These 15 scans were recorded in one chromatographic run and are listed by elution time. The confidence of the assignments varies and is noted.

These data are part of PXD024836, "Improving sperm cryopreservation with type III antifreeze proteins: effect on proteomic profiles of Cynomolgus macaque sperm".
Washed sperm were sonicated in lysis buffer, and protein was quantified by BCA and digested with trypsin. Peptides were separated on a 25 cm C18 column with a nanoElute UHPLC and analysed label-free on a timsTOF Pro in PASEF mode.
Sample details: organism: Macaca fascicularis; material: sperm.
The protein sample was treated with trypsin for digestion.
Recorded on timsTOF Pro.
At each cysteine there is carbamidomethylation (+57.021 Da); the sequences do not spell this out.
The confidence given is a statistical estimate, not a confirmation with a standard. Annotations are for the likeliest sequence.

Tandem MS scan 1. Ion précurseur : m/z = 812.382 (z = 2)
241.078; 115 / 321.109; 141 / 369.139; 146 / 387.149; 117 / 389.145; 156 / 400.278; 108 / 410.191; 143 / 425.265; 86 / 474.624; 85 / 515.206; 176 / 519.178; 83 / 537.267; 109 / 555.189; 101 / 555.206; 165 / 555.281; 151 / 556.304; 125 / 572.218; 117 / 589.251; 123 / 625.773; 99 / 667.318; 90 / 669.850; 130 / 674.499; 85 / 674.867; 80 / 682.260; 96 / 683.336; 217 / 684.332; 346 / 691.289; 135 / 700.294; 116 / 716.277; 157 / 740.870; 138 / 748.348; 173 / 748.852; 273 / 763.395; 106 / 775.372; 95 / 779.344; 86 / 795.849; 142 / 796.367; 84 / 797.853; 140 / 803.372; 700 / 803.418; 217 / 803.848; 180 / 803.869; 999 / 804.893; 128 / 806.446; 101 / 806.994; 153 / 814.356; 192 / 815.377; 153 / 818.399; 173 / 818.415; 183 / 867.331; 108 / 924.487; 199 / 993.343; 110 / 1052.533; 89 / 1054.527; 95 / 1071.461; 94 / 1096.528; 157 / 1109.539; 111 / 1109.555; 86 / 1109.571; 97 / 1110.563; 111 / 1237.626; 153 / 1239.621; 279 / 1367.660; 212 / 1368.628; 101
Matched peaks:
425.265  y3 +LHR
683.336  y5 +EE
924.487  y7 +LQ
1052.533  y8 +Q
1109.571  y9 +G
555.281  y9²⁺
1237.626  y10 +Q
748.348  y12²⁺ +EE
387.149  b3 +QEE
515.206  b4 +Q
700.294  b6 +GQ
241.078  b2-NH3
369.139  b3-H2O
555.206  b5-NH3
803.372  precursor-H2O²⁺
803.869  precursor-NH3²⁺
748.852  y12²⁺ isotope
Ranked matches:
1) QEEQGQLQEELHR - 99%
Mods: none | Molecular formula: C66H106N22O26 | Monoisotopic mass: 1622.7649 Da | Residues whose order the peaks leave open: L7-Q8, L11-R13

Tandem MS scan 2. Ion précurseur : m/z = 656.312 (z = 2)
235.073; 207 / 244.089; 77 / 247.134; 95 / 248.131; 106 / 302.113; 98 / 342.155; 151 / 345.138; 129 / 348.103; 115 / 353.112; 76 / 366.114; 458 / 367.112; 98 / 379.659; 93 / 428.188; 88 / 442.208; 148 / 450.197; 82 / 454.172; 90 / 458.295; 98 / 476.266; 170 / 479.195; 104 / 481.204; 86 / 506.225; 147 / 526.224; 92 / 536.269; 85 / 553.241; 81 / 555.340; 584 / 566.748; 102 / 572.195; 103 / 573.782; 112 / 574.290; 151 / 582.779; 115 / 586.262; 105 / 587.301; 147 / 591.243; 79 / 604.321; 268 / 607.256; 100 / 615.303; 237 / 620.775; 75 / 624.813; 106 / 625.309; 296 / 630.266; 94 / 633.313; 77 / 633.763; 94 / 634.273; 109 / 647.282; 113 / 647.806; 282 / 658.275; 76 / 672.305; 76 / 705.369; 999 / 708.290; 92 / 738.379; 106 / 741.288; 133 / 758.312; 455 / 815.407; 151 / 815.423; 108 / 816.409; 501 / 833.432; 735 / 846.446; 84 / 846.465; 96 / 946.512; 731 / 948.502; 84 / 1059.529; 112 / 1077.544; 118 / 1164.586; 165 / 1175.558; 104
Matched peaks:
476.266  y4
604.321  y5 +Q
705.369  y6 +T
833.432  y7 +Q
946.512  y8 +L
1077.544  y9 +M
1164.586  y10 +S
235.073  b2 +M[Oxidation]S
366.114  b3 +M
479.195  b4 +L
607.256  b5 +Q
708.290  b6 +T
587.301  y5-NH3
815.423  y7-H2O
816.409  y7-NH3
1059.529  y9-H2O
573.782  y10-H2O²⁺
574.290  y10-NH3²⁺
302.113  b3-CH4SO
348.103  b3-H2O
647.806  precursor-NH3²⁺
244.089  internal-QD
345.138  internal-TQD
Ranked matches:
1) M[Oxidation]SMLQTQDITK - 99%
Mods: oxidation on M1 | Molecular formula: C53H94N14O20S2 | Monoisotopic mass: 1310.6210 Da | Residues whose order the peaks leave open: D8-K11

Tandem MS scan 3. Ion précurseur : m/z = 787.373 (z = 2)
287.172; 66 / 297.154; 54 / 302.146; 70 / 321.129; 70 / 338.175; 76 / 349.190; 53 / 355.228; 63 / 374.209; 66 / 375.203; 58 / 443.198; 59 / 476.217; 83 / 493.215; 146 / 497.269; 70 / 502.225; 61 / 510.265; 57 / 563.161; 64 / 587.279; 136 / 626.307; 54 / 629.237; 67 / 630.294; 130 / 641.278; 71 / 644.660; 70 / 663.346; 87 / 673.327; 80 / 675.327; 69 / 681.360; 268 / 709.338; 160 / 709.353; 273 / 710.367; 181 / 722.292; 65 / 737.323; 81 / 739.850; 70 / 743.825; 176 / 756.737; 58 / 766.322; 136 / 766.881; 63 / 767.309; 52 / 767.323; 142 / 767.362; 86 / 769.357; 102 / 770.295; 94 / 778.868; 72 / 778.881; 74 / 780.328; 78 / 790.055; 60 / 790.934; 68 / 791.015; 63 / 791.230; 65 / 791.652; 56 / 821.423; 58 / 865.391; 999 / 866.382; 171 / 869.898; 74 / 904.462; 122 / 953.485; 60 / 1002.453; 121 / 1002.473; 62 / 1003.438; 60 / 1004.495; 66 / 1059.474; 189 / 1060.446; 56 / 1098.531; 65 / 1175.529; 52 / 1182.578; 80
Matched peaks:
493.215  y4
865.391  y8
1002.453  y9 +H
1059.474  y10 +G
630.294  y12²⁺ +SL
709.353  b8
953.485  b10 +PF
1182.578  b13 +GAT
297.154  b4-H2O
497.269  b6-H2O
681.360  a8
778.868  precursor-NH3²⁺
302.146  internal-PFG
Ranked matches:
1) GGSLSLGHPFGATGCR - 90%
Mods: only the fixed ones | Molecular formula: C66H104N22O21S | Monoisotopic mass: 1572.7467 Da | Residues whose order the peaks leave open: G1-L4, S5-L6, P9-F10, G11-A12, G14-R16

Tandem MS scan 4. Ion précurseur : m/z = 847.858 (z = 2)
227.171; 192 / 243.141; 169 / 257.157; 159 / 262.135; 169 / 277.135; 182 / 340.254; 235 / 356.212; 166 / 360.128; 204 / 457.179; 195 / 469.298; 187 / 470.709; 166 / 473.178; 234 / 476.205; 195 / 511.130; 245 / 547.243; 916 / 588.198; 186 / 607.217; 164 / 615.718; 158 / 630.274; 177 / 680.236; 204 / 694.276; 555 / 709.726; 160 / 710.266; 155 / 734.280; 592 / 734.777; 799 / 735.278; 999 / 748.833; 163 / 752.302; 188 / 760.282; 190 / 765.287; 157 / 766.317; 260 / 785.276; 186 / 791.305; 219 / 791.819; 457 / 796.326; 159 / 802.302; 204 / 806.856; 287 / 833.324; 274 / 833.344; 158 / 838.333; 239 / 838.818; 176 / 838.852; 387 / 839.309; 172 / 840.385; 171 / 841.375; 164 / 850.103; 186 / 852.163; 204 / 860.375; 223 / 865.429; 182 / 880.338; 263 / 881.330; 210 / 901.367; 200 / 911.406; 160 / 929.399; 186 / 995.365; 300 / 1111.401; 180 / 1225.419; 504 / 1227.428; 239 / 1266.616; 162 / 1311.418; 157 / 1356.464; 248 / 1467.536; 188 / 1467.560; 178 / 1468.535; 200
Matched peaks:
476.205  y4
547.243  y5 +A
694.276  y6 +M[Oxidation]
880.338  y8 +DA
995.365  y9 +N[Deamidated]
1225.419  y11 +DD
1467.536  y13 +LE
734.280  y13²⁺
227.171  b2 +II
340.254  b3 +L
469.298  b4 +E
929.399  b8
630.274  y6-CH4SO
838.852  precursor-NH3²⁺
356.212  internal-ILE
734.777  y13²⁺ isotope
735.278  y13²⁺ 2nd isotope
1468.535  y13 isotope
Ranked matches:
1) IILEDDN[Deamidated]DAM[Oxidation]ADADR via the M+1 peak - 50%

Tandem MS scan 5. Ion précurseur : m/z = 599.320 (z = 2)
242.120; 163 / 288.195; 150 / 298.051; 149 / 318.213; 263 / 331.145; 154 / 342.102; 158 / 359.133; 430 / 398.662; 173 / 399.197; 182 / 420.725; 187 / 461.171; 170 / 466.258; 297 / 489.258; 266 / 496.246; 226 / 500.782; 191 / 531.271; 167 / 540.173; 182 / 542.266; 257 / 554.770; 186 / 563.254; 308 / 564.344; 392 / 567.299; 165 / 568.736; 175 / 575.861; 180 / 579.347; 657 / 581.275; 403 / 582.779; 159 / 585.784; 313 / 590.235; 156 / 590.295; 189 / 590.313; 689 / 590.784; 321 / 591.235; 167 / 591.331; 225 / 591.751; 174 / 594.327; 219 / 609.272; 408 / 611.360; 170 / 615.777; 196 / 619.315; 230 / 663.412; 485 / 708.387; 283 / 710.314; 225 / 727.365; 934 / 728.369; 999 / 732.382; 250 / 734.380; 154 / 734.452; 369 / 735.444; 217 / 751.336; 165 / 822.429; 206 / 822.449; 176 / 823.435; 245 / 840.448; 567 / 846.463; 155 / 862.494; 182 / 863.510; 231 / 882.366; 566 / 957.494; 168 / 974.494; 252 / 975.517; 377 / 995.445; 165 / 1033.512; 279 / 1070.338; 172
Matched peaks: no assignments
Ranked matches: no peptide assigned

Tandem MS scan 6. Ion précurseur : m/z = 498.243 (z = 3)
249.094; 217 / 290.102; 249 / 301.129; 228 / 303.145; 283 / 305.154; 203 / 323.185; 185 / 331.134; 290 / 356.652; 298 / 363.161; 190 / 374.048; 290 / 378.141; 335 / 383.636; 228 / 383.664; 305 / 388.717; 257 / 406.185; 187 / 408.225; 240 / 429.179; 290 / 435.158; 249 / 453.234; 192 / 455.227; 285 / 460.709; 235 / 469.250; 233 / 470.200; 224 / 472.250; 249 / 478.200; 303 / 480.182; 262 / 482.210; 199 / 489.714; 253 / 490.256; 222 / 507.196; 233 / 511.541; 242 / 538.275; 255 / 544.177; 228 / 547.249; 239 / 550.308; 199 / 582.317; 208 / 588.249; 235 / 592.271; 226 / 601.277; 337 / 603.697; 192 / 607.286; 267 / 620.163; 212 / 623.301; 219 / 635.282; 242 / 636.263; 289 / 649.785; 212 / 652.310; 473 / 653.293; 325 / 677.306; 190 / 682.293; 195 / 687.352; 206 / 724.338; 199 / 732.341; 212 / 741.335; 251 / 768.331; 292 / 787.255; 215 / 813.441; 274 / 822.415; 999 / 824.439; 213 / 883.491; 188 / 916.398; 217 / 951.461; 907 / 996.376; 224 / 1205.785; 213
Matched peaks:
469.250  y3 +FFR
538.275  y4 +S[Dehydrated]
652.310  y5 +N
822.415  y7 +GI
951.461  y8 +E
305.154  y2-NH3
635.282  y5-NH3
653.293  b5-H2O
331.134  internal-NS[Dehydrated]F
478.200  internal-NS[Dehydrated]FF
Ranked matches:
1) IYQHEGINS[Dehydrated]FFR - 40%

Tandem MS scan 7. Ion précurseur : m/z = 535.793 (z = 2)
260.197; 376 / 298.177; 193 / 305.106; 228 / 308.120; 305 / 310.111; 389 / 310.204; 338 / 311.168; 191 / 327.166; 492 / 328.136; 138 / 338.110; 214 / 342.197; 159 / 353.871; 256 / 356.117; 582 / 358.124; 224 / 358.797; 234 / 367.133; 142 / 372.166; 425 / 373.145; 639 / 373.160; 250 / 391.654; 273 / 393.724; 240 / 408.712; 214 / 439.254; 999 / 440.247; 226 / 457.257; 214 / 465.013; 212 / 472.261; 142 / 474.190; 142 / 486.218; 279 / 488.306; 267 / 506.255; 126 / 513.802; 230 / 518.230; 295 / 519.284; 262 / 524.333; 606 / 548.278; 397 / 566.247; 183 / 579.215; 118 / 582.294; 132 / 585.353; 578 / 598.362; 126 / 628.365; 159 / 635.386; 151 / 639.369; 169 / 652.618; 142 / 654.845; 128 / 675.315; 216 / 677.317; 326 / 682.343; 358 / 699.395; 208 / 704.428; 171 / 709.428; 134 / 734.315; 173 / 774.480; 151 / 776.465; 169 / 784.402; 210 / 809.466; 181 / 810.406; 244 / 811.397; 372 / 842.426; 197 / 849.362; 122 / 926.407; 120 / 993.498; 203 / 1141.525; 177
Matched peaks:
260.197  y2 +LK
488.306  y4 +VE
585.353  y5 +P
373.145  b3 +FN[Ammonia-loss]Q
682.343  b6 +LPV
811.397  b7 +E
809.466  y7-NH3
356.117  b3-NH3
566.247  b5-NH3
342.197  internal-VEL
439.254  internal-LPVE
Ranked matches:
1) FN[Ammonia-loss]QLPVELK - 40%
2) FNQ[Ammonia-loss]LPVELK - 25%

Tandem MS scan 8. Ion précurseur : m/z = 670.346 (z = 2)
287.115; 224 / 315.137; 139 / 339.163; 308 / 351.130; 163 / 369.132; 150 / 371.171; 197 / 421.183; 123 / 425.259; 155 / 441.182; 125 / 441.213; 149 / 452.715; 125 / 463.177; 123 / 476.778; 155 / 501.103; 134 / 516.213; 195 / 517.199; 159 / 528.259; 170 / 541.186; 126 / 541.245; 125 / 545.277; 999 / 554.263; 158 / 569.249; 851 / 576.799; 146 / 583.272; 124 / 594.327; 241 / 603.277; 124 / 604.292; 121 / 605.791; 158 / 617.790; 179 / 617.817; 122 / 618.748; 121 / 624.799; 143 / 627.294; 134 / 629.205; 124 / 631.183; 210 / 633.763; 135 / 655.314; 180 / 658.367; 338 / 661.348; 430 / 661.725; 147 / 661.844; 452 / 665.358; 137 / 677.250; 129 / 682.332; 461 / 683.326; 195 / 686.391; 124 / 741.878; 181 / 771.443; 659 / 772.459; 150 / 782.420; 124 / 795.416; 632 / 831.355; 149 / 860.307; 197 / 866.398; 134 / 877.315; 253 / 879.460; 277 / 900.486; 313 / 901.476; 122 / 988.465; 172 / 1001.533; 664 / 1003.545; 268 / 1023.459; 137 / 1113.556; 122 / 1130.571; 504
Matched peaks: no assignments
Ranked matches: none found

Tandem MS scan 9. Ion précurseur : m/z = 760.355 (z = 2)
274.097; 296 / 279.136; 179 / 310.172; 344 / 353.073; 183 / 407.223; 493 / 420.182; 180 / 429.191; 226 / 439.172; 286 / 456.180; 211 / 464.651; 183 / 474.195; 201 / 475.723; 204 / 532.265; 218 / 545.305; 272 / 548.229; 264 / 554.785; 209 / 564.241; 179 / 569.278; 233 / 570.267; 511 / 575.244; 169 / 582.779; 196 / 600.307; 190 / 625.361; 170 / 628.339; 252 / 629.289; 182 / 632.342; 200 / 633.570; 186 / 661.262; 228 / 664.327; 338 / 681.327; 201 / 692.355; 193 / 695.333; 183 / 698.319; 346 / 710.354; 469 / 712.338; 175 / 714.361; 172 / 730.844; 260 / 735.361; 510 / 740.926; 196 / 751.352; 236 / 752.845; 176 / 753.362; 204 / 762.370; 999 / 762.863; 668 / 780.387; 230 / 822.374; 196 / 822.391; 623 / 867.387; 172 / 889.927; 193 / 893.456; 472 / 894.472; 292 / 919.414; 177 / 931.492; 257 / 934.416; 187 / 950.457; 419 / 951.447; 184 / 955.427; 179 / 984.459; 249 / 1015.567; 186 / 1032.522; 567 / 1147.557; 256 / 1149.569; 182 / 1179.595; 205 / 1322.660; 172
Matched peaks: no assignments
Ranked matches: unknown

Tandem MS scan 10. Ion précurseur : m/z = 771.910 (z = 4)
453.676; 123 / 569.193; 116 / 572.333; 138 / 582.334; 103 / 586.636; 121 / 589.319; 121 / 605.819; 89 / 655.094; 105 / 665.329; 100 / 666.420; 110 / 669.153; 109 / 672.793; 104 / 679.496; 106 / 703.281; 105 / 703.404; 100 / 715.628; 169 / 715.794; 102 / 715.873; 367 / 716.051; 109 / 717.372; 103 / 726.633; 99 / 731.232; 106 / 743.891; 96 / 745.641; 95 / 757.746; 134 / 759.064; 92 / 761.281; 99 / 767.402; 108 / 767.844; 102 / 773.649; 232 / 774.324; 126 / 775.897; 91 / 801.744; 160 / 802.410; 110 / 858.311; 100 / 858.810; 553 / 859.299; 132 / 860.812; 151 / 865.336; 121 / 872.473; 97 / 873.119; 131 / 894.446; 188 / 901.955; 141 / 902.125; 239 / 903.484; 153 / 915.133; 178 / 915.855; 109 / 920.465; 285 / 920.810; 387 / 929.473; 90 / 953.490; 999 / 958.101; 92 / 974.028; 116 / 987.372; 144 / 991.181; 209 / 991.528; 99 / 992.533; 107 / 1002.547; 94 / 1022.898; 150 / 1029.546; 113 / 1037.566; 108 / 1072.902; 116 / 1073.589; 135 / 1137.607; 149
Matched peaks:
589.319  y5
717.372  y6 +Q
903.484  y8 +VS
1002.547  y9 +V
1073.589  y10 +A
605.819  y11²⁺ +H
1037.566  y19²⁺
1137.607  y21²⁺ +EA
872.473  y24³⁺ +NVQ
920.465  y26³⁺ +GS
953.490  y27³⁺ +V
991.181  y28³⁺ +L
929.473  b18-NH3²⁺
767.402  precursor-H2O⁴⁺
Ranked matches:
1) ILVGSNVQEAQGWKPLPGHAVVSQSDVLR - 70%

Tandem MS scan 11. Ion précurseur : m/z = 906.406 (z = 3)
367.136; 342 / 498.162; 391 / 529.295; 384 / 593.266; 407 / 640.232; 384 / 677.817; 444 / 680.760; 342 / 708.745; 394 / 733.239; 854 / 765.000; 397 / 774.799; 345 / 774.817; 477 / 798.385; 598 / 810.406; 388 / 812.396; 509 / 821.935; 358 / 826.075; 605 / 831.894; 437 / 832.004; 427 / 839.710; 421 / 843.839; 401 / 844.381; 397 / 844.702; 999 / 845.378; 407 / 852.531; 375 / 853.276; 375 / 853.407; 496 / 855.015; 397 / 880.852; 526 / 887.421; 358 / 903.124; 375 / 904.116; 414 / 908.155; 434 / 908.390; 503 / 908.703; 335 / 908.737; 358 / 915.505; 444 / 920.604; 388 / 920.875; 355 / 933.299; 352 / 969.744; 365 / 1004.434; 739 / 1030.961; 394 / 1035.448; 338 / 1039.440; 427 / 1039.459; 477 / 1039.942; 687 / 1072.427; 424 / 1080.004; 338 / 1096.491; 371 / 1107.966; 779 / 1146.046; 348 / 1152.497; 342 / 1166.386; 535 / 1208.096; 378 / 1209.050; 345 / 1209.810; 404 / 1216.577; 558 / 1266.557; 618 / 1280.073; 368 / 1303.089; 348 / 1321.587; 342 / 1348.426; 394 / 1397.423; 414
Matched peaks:
844.381  y15²⁺
1039.459  y19²⁺
1209.050  y22²⁺ +PEL
853.407  y8-NH3
1030.961  y19-NH3²⁺
Ranked matches:
1) SVNPELATMSYFHPSEGVSDTSFSK - 60%

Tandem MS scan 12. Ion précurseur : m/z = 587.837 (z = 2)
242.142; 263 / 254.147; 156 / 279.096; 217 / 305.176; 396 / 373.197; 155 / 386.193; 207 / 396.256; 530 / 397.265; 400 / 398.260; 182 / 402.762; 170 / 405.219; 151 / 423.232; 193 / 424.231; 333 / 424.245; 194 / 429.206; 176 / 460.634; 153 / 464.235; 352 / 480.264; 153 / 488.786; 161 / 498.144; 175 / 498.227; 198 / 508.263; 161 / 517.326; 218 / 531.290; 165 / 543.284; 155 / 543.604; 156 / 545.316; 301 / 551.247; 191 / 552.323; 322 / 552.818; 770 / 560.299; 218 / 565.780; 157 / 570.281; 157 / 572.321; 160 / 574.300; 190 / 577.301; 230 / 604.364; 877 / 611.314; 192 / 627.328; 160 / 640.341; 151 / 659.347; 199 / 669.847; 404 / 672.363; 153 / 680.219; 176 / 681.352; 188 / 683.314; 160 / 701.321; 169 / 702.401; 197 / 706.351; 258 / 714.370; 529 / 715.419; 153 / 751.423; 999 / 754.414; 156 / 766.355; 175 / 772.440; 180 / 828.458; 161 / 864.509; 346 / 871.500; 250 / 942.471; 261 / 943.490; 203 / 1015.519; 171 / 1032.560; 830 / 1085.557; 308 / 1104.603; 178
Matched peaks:
305.176  y3 +TGK
517.326  y5 +LV
604.364  y6 +S
751.423  y7 +F
864.509  y8 +I
552.323  y11²⁺ +VT[Dehydrated]G
254.147  b3 +AVT[Dehydrated]
424.245  y8-NH3²⁺
640.341  b7-H2O
Ranked matches:
1) AVT[Dehydrated]GIFSLVTGK - 85%
Mods: dehydration on T3 | Molecular formula: C55H91N13O15 | Monoisotopic mass: 1173.6758 Da | Residues whose order the peaks leave open: V2-T3, L8-V9, T10-K12

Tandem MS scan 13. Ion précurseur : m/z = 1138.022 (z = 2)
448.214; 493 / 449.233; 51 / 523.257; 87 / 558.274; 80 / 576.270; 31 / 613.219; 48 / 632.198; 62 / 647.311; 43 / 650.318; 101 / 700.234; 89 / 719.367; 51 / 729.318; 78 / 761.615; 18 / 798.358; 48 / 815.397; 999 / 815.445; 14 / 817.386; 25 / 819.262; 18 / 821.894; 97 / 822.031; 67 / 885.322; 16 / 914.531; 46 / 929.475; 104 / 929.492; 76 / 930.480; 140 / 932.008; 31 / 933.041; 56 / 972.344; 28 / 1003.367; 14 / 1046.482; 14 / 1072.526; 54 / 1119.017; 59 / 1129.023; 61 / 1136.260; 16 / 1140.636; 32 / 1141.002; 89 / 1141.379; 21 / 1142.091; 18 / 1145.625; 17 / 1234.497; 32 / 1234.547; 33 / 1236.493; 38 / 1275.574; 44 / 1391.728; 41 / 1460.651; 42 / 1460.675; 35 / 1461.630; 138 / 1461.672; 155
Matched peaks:
448.214  y4
576.270  y5 +Q
647.311  y6 +A
815.397  y8 +PA
1140.636  y11 +VLI
885.322  b7
972.344  b8 +S
1234.497  b10 +YV
1460.651  b12 +LI
798.358  y8-NH3
1046.482  b19-H2O²⁺
1129.023  precursor-H2O²⁺
Ranked matches:
1) GQHCDTWSYVLIPAAQPGQF - 90%
Mods: only the fixed ones | Molecular formula: C103H147N27O30S | Monoisotopic mass: 2274.0528 Da | Residues whose order the peaks leave open: G1-W7, P13-A14, P17-F20

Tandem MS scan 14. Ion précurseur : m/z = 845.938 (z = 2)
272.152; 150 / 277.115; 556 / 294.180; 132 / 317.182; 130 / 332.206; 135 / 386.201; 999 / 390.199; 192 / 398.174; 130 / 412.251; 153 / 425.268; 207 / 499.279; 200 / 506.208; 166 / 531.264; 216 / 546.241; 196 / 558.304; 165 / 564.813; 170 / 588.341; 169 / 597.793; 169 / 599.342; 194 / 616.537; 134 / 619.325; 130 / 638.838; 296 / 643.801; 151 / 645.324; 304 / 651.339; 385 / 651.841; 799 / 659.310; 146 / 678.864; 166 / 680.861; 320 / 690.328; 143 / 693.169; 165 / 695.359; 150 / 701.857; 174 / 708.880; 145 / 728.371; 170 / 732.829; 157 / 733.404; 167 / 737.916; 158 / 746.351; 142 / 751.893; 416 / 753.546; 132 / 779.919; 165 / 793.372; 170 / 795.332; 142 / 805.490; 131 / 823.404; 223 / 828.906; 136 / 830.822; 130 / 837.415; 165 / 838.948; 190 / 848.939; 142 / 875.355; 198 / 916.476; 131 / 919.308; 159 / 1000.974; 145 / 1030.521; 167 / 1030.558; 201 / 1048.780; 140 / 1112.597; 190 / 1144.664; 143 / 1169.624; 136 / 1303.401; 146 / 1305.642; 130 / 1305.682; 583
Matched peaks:
386.201  y4
499.279  y5 +L
651.339  y13²⁺
277.115  b2 +FE
390.199  b3 +L
1305.682  b12
701.857  b13²⁺ +P
779.919  b15²⁺ +VG
837.415  precursor-NH3²⁺
Ranked matches:
1) FELPSPDHVLGLPVGN - 45%

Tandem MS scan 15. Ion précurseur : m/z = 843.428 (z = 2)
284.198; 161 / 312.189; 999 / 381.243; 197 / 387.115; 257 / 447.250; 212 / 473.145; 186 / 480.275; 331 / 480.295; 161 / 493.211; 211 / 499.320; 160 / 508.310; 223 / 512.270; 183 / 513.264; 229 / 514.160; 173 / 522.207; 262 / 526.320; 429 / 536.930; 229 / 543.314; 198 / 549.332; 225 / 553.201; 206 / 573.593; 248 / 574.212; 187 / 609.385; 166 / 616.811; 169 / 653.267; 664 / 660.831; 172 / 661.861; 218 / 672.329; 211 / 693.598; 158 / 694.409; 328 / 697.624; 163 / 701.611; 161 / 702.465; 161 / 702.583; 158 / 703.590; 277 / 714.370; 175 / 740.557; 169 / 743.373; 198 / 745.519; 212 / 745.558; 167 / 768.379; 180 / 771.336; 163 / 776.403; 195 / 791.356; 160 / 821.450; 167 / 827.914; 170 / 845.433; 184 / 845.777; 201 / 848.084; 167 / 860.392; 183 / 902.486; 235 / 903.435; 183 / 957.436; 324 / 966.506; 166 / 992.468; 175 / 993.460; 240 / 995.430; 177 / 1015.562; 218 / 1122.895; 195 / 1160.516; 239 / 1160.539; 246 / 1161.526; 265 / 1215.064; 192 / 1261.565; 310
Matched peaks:
653.267  y6
1160.539  y11
1261.565  y12 +T
312.189  b3 +TLP
526.320  b5 +LT
694.409  b7 +PA
508.310  b5-H2O
902.486  b9-H2O
1015.562  b10-H2O
284.198  a3
480.275  internal-PLTPA
Ranked matches:
1) TLPLTPAPEIFGMNAN - 65%